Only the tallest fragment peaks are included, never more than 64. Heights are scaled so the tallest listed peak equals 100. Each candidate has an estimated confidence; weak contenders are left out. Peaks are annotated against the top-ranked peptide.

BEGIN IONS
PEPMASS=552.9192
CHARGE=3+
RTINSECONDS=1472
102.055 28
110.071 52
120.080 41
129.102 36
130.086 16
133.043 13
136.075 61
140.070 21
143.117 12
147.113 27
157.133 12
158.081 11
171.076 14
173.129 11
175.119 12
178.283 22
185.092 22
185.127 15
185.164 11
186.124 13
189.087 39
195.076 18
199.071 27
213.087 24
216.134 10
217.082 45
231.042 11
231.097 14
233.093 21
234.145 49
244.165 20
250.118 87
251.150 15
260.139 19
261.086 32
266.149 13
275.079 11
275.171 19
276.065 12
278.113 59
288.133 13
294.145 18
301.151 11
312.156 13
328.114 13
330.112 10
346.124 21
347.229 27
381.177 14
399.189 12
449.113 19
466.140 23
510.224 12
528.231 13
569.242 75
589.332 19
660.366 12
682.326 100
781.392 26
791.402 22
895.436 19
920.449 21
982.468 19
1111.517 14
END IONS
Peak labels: {"102.055": "a1", "129.102": "y1-H2O", "130.086": "y1-NH3", "147.113": "y1", "213.087": "b2-H2O", "216.134": "y2-H2O", "231.097": "b2", "234.145": "y2", "301.151": "internal-SNV", "312.156": "b3-H2O", "328.114": "internal-SEE-H2O", "346.124": "internal-SEE", "347.229": "y3", "399.189": "b4-H2O", "528.231": "b5-H2O", "569.242": "y4", "682.326": "y5", "781.392": "y6", "895.436": "y7", "982.468": "y8", "1111.517": "y9"}
Matches:
#1 ETVSEESNVLC(+119.00)LSK | 90%
Modifications: cysteinylation on C11
Monoisotopic mass: 1655.7382 Da
Precursor mass error: -1.5 ppm
Bonds covered: 10 of 13
Measured neutral mass: 1655.736 Da
Stretches of unproven order: E1-T2, V3-E5

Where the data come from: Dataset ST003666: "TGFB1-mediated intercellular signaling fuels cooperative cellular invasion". This sample is of Homo sapiens origin. Sample conditions: material: conditioned medium; strain: follower subpopulation. Proteolytic enzyme: trypsin. The peptide ions were fragmented by HCD; the mass spectrometer was Thermo Orbitrap Fusion Lumos Tribrid.